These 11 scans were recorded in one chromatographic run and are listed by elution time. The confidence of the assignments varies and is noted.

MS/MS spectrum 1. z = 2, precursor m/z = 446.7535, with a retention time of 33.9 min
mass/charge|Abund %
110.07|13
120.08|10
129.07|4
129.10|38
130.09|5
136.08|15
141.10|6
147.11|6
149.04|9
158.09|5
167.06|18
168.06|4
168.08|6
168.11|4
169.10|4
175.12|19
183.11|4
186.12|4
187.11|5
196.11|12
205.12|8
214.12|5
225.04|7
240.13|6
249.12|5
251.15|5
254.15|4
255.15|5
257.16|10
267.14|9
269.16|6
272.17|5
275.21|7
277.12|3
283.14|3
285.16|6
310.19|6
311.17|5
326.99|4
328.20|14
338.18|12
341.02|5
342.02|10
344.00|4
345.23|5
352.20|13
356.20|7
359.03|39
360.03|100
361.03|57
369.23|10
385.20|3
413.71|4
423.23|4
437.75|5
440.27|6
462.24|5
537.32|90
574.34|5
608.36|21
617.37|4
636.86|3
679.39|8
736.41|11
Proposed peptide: [Formyl]-KGAAPAPPR (80%)
Labelled peaks:
537.32: y5
129.10: a1
608.36: y6
175.12: y1
328.20: a4
352.20: y3-17
338.18: b4-18
196.11: b2-18
736.41: y8
369.23: y3
257.16: a3
267.14: b3-18
679.39: y7
356.20: b4
440.27: y4
285.16: b3
141.10: int(AP-28)
269.16: y5^2
240.13: int(AAP)
437.75: p-18^2
311.17: b7^2
255.15: y2-17
158.09: y1-17
214.12: b2
272.17: y2
186.12: a2
129.07: int(GA)
169.10: int(AP)

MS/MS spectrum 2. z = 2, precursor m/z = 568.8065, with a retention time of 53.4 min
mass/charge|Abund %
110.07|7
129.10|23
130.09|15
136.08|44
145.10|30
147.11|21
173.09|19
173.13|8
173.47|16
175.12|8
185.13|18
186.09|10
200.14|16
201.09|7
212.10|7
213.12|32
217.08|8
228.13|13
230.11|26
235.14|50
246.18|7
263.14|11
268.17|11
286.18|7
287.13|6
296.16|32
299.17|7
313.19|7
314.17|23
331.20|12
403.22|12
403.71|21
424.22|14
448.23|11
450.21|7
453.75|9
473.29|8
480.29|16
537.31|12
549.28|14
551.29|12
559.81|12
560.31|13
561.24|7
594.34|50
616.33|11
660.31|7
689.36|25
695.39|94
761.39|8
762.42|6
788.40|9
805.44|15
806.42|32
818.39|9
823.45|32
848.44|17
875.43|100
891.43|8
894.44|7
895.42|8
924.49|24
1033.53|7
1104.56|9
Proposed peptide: [Formyl]-ALTQTGGPHVK (90%)
Mods: formylation on the N-terminus
Calculated monoisotopic mass: 1135.5986 Da
Explained intensity: 51%
Backbone bonds with an ion: 8 of 10
Protein's organism: Homo sapiens
Labelled peaks:
695.39: y7
594.34: y6
806.42: y8-17
213.12: b2
296.16: b3-18
823.45: y8
230.11: int(TQ)
924.49: y9
129.10: y1-18
314.17: b3
147.11: y1
403.71: y8-17^2
185.13: a2
480.29: y4
130.09: y1-17
805.44: y8-18
424.22: b4-18
560.31: p-18^2 M+1
559.81: p-18^2
403.22: y8-18^2
537.31: y5
453.75: y9-18^2
891.43: b9
286.18: a3
110.07: immonium H
212.10: int(GGP)
246.18: y2
287.13: int(QTG)

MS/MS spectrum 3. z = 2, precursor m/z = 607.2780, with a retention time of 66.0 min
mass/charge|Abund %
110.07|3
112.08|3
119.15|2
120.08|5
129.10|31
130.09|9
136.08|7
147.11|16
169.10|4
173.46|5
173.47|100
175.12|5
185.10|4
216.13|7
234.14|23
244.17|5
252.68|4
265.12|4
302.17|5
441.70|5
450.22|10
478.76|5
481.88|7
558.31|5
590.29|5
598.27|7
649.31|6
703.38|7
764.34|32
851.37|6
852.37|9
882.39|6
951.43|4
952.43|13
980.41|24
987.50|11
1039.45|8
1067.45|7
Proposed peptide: [Formyl]-RFPGYDSESK (85%)
Mods: formylation on the N-terminus
Calculated monoisotopic mass: 1212.5411 Da
Explained intensity: 51%
Backbone bonds with an ion: 7 of 9
Protein's organism: Homo sapiens
Labelled peaks:
764.34: b6
129.10: y1-18
980.41: b8
234.14: y2
147.11: y1
450.22: y4
130.09: y1-17
1039.45: a9
136.08: immonium Y
598.27: p-18^2
216.13: y2-18
1067.45: b9
882.39: y8
851.37: b7
649.31: b5
120.08: immonium F
441.70: y8^2
185.10: b1

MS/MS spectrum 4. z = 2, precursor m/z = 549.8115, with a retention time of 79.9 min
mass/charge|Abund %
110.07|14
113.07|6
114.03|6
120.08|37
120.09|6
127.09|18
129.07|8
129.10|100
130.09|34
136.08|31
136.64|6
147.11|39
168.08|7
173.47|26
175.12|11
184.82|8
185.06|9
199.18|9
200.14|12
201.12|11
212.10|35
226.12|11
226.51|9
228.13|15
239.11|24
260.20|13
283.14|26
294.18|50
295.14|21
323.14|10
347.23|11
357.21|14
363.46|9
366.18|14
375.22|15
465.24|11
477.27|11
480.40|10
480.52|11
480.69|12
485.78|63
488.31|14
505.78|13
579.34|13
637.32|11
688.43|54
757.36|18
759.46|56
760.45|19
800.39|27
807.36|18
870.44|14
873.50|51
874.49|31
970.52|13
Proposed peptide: AGPNASIIS[Formyl]LK (85%)
Mods: formylation on S9
Calculated monoisotopic mass: 1097.6081 Da
Explained intensity: 47%
Backbone bonds with an ion: 8 of 10
Protein's organism: Homo sapiens
Labelled peaks:
129.10: y1-18
485.78: y9^2
759.46: y7
688.43: y6
873.50: y8
147.11: y1
130.09: y1-17
283.14: int(PNA)
375.22: y3
357.21: y3-18
488.31: y4
505.78: y10-17^2
260.20: y2
477.27: y9-17^2
226.12: b3
323.14: b4-17
129.07: b2

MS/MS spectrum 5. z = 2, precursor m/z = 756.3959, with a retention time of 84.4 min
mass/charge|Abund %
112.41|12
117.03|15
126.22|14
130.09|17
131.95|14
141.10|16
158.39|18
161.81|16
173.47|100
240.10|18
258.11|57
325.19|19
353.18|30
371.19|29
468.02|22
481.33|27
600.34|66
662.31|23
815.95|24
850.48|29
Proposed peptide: [Formyl]-QTIQYIHPADAVK (40%)
Labelled peaks:
600.34: y6
258.11: b2
353.18: b3-18
371.19: b3
850.48: y8
662.31: b5
240.10: b2-18
130.09: y1-17

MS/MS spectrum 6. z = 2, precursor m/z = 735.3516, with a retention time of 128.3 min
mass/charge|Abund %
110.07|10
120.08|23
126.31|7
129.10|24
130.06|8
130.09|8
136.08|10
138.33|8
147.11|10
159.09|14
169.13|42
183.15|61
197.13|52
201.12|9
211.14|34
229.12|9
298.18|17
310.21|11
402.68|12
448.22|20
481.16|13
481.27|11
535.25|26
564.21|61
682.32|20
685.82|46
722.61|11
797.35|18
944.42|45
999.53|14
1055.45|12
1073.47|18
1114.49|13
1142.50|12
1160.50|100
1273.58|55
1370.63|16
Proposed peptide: VPLSEFDFSWS[Formyl]K (85%)
Mods: formylation on S11
Calculated monoisotopic mass: 1468.6874 Da
Explained intensity: 79%
Backbone bonds with an ion: 10 of 11
Protein's organism: Homo sapiens
Labelled peaks:
1160.50: y9
183.15: int(PL-28)
1273.58: y10
197.13: b2
685.82: y11^2
944.42: y7
169.13: a2
211.14: int(PL)
535.25: y4
129.10: y1-18
120.08: immonium F
682.32: y5
448.22: y3
797.35: y6
1073.47: y8
298.18: int(PLS)
1370.63: y11
159.09: immonium W
1055.45: y8-18
1142.50: y9-18
310.21: b3
147.11: y1
201.12: int(LS)
130.09: y1-17

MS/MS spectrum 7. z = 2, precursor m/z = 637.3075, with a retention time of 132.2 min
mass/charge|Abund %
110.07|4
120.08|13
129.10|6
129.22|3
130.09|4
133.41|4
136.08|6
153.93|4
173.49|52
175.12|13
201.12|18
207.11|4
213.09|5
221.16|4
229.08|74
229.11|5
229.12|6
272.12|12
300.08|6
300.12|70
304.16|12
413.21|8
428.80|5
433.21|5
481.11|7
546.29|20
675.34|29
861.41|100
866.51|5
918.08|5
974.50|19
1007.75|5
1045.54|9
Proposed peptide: [Formyl]-EAAIWELEER (90%)
Mods: formylation on the N-terminus
Calculated monoisotopic mass: 1272.5986 Da
Explained intensity: 68%
Backbone bonds with an ion: 8 of 9
Protein's organism: Homo sapiens
Labelled peaks:
861.41: y6
229.08: b2
300.12: b3
675.34: y5
546.29: y4
974.50: y7
175.12: y1
272.12: a3
304.16: y2
1045.54: y8
413.21: b4
433.21: y3

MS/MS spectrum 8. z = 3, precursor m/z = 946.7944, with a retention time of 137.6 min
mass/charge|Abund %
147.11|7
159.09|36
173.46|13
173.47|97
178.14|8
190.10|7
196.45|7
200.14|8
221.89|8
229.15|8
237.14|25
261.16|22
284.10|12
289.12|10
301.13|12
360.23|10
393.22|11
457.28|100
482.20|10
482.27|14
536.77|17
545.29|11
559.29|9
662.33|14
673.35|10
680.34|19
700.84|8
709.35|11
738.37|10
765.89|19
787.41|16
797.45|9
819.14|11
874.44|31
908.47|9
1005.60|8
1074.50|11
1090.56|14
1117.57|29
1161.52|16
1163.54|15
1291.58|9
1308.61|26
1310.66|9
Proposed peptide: VHNESILD[Dehydrated]QVWNIFSEASNSEPVNK (75%); alternatively VHNES[Dehydrated]ILDQVWNIFSEASNSEPVNK (5%)
Labelled peaks (top candidate):
457.28: y4
159.09: immonium W
874.44: y8
1117.57: b10
1308.61: y12
237.14: b2
261.16: y2
680.34: b6
765.89: b13^2
787.41: y7
662.33: b6-18
301.13: int(WN)
709.35: b12^2
1074.50: y10
360.23: y3
673.35: y6
1291.58: y12-17
559.29: b10^2
700.84: b12-17^2
147.11: y1

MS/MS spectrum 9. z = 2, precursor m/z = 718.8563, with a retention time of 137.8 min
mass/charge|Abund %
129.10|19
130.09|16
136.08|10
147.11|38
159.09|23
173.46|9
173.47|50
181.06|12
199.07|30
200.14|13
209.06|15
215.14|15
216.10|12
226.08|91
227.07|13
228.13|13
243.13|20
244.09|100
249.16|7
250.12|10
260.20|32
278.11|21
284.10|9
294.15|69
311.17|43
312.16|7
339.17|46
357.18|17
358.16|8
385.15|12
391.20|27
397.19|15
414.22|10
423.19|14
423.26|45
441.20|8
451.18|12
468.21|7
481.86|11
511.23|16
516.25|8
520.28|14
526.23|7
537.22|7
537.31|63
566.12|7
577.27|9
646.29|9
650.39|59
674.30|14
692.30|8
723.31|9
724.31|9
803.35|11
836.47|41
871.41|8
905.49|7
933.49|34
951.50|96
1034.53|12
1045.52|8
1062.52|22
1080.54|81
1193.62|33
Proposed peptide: ENLES[Formyl]WLNYLK (90%)
Mods: formylation on S5
Calculated monoisotopic mass: 1435.6983 Da
Explained intensity: 68%
Backbone bonds with an ion: 9 of 10
Protein's organism: Homo sapiens
Labelled peaks:
244.09: b2
951.50: y7
226.08: b2-18
1080.54: y8
537.31: y4
650.39: y5
339.17: b3-18
423.26: y3
836.47: y6
147.11: y1
933.49: y7-18
1193.62: y9
260.20: y2
391.20: int(LNY)
159.09: immonium W
1062.52: y8-18
278.11: int(NY)
243.13: int(LE)
129.10: y1-18
357.18: b3
130.09: y1-17
215.14: int(LE-28)
520.28: y4-17
227.07: b2-17
228.13: int(NL)
200.14: int(NL-28)
216.10: a2
136.08: immonium Y
250.12: int(NY-28)
358.16: int(LES[Formyl])
468.21: b4-18

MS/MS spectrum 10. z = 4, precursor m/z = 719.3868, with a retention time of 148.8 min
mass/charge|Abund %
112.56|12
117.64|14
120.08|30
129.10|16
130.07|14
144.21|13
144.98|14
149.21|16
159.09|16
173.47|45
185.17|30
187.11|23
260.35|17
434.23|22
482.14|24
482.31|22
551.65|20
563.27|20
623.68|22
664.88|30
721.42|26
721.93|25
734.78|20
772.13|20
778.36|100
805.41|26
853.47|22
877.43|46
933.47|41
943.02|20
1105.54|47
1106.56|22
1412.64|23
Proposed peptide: LIK[Carboxymethyl]SEEIKDTILQTVDLVSQETGEK (20%); alternatively LIKSEEIK[Carboxymethyl]DTILQTVDLVSQETGEK (15%)
Labelled peaks (top candidate):
778.36: y7
1105.54: y10
877.43: y8
664.88: b11^2
721.42: b12^2
187.11: int(VS)
482.31: b4-18
434.23: y4
853.47: b7-18
943.02: b16^2
563.27: y5

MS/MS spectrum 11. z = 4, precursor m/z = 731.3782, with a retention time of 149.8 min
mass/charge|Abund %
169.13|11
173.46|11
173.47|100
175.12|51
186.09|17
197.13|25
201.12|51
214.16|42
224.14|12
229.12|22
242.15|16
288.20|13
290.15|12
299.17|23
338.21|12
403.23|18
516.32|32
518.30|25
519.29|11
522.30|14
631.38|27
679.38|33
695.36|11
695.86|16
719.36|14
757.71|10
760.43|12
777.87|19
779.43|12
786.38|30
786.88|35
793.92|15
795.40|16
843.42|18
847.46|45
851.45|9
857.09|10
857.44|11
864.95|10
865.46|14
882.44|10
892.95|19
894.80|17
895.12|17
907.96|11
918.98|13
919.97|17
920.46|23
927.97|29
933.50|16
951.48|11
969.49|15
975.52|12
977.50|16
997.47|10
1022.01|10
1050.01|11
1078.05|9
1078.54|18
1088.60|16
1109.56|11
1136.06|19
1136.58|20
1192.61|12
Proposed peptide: QILGQLDGGSVAVLPVIDSTNQYLLDR with a calcium ion in place of two protons (+37.947 Da); the site is not settled (40%)
Labelled peaks:
175.12: y1
214.16: a2
786.88: y13^2 M+1
679.38: y5
516.32: y4
786.38: y13^2
927.97: y16^2
518.30: int(QYLL)
299.17: int(LGQ)
777.87: y13-17^2
403.23: y3
1078.54: y20^2 M+1
242.15: b2
977.50: y17^2
969.49: b10
522.30: b5-18
865.46: b9-17
918.98: y16-18^2
338.21: b3-17
290.15: y2
224.14: b2-18
1109.56: y9
951.48: b10-18
1078.05: y20^2

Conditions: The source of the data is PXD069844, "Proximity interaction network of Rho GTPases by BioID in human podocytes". The sample was prepared from Homo sapiens. Recorded for this sample: material: immortalized podocytes, streptavidin pulldown. Peptides were produced with trypsin as the protease. Spectra were acquired on Orbitrap Fusion.